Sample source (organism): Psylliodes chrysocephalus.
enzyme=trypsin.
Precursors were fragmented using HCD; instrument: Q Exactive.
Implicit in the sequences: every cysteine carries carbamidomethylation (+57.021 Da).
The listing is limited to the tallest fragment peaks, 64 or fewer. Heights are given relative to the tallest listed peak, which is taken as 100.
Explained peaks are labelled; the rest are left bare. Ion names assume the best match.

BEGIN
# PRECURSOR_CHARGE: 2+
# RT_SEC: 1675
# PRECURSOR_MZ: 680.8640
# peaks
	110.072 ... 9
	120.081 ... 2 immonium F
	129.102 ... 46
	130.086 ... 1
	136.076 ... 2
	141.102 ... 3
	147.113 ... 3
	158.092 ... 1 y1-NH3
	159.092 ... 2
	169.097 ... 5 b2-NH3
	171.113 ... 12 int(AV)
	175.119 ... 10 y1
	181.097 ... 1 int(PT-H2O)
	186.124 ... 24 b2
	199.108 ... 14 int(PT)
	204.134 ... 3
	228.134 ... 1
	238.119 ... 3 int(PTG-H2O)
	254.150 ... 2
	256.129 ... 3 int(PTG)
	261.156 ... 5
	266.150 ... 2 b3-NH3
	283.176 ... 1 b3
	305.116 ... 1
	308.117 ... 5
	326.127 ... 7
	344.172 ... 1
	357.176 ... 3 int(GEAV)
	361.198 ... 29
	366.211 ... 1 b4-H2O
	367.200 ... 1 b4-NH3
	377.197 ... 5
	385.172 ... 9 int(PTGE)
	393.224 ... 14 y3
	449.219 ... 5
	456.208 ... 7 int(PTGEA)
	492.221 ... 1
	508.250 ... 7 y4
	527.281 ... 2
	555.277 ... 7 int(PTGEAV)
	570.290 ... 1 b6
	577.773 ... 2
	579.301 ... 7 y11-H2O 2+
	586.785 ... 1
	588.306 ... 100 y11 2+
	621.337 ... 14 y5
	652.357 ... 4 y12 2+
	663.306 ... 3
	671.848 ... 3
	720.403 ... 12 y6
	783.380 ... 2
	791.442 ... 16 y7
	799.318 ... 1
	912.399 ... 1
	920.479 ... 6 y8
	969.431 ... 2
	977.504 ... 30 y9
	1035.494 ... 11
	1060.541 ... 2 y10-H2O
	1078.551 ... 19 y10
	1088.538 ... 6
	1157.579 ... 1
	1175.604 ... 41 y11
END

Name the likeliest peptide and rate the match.
GKPTGEAVIDFAR
Chance of being right: 99%
Alternative assignments: n/a

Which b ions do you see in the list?
b2, b3 and b6.

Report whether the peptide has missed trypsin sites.
None present.

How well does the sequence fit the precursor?
Error -0.9 ppm vs. calculated m/z 680.8646.

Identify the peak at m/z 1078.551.
Assignment for m/z 1078.551: y10, i.e. the last 10 residues (TGEAVIDFAR), charge 1+.